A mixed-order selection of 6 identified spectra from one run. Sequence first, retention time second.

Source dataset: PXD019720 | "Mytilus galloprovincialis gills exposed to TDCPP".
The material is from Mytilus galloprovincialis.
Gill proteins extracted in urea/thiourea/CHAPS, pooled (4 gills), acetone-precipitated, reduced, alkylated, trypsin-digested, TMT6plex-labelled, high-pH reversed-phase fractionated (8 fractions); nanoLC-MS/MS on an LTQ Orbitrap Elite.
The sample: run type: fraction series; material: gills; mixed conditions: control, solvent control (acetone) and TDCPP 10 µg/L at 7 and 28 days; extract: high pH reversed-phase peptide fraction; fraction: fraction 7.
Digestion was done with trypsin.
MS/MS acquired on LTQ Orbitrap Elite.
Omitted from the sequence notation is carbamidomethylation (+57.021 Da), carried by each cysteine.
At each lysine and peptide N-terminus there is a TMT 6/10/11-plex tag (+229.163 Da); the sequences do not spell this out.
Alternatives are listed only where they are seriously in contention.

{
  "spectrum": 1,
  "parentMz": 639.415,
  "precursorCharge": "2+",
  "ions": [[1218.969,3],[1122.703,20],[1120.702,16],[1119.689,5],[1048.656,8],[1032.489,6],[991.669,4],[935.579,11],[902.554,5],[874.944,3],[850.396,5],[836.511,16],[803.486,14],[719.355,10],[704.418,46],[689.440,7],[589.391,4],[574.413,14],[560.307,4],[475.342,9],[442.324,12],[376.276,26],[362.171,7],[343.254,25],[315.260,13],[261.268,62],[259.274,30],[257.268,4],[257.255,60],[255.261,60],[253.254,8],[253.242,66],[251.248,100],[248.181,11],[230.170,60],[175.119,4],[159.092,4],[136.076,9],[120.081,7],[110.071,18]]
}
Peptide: LVFDVVK (0.99)
Identified fragments:
- 120.081: immonium F
- 230.170: whole tag
- 315.260: a1
- 343.254: b1
- 362.171: int(VFD)
- 376.276: y1
- 442.324: b2
- 475.342: y2
- 574.413: y3
- 589.391: b3
- 689.440: y4
- 704.418: b4
- 803.486: b5
- 836.511: y5
- 902.554: b6
- 935.579: y6
Recorded at 153.8 min

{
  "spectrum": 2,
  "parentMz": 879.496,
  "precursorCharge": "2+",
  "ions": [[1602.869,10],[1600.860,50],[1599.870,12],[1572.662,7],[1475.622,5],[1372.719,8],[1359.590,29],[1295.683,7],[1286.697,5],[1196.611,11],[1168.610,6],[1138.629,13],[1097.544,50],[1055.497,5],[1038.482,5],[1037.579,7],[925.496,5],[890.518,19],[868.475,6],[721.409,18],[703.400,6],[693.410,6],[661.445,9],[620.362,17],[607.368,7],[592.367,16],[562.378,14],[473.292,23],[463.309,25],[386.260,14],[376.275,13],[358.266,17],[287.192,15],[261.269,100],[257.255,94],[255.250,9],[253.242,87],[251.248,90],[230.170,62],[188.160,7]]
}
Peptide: GVSFTFGGDVVSK (0.99)
Identified fragments:
- 230.170: whole tag
- 287.192: b1
- 358.266: a2
- 376.275: y1
- 386.260: b2
- 463.309: y2
- 473.292: b3
- 562.378: y3
- 592.367: a4
- 620.362: b4
- 661.445: y4
- 693.410: a5
- 703.400: b5-H2O
- 721.409: b5
- 868.475: b6
- 890.518: y7
- 925.496: b7
- 1037.579: y8
- 1097.544: b9
- 1138.629: y9
- 1196.611: b10
- 1295.683: b11
- 1372.719: y11
Recorded at 151.3 min

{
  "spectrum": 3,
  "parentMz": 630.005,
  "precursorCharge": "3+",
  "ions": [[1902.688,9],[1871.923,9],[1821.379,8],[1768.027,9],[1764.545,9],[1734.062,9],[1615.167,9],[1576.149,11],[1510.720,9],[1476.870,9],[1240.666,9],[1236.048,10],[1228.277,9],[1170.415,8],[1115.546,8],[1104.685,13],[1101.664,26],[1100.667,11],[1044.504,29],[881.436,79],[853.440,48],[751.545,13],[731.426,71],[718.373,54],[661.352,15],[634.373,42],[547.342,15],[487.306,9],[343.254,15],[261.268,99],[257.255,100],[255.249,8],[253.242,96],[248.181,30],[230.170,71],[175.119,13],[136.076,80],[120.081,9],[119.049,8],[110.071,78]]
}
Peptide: WTGSGYYLPSGNK (0.99)
Identified fragments:
- 136.076: immonium Y
- 230.170: whole tag
- 547.342: y3
- 634.373: y4
- 661.352: b4
- 718.373: b5
- 731.426: y5
- 853.440: a6
- 881.436: b6
- 1044.504: b7
Recorded at 133.2 min

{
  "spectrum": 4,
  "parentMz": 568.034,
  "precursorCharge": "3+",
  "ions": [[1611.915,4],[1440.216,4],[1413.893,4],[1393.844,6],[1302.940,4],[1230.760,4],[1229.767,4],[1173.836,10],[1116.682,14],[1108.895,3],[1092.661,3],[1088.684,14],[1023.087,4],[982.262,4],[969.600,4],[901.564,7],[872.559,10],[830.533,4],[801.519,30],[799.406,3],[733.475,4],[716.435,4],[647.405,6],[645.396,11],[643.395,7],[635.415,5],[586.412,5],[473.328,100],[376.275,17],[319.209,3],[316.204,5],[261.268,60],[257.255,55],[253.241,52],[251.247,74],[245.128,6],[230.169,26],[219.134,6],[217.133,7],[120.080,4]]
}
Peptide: KVDAPFIPK (0.99)
Identified fragments:
- 120.080: immonium F
- 230.169: whole tag
- 376.275: y1
- 473.328: y2
- 586.412: y3
- 733.475: y4
- 801.519: b3
- 830.533: y5
- 872.559: b4
- 901.564: y6
- 969.600: b5
- 1088.684: a6
- 1116.682: b6
- 1229.767: b7
- 1230.760: b7 13C
Recorded at 111.6 min

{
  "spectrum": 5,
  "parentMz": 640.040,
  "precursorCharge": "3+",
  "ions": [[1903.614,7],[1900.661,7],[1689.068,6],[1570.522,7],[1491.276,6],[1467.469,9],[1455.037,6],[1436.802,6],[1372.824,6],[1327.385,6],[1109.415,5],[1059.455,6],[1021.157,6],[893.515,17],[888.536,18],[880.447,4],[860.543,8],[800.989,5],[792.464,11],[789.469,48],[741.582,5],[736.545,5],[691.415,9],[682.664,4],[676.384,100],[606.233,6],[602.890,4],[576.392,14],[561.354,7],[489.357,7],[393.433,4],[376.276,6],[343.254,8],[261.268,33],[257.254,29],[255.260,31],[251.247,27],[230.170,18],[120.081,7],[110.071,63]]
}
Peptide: LFADLVHTTDSLK (0.99)
Identified fragments:
- 110.071: immonium H
- 120.081: immonium F
- 230.170: whole tag
- 343.254: b1
- 376.276: y1
- 489.357: y2
- 561.354: b3
- 576.392: y3
- 676.384: b4
- 691.415: y4
- 789.469: b5
- 792.464: y5
- 860.543: a6
- 888.536: b6
- 893.515: y6
Recorded at 168.5 min

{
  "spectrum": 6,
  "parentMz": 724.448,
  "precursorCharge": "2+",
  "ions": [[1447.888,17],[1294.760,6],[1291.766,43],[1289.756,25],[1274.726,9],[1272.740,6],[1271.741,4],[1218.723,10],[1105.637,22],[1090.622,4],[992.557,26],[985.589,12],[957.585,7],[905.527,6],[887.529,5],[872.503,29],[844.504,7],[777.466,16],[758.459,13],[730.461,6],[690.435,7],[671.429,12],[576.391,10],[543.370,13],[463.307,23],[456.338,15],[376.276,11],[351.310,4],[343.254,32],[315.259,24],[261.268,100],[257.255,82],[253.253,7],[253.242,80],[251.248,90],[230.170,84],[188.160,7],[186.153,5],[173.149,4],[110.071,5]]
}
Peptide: LLSQSNISK (0.99)
Identified fragments:
- 230.170: whole tag
- 315.259: a1
- 343.254: b1
- 376.276: y1
- 456.338: b2
- 463.307: y2
- 543.370: b3
- 576.391: y3
- 671.429: b4
- 690.435: y4
- 730.461: a5
- 758.459: b5
- 777.466: y5
- 844.504: a6
- 872.503: b6
- 905.527: y6
- 985.589: b7
- 992.557: y7
- 1105.637: y8
- 1447.888: precursor
Recorded at 104.6 min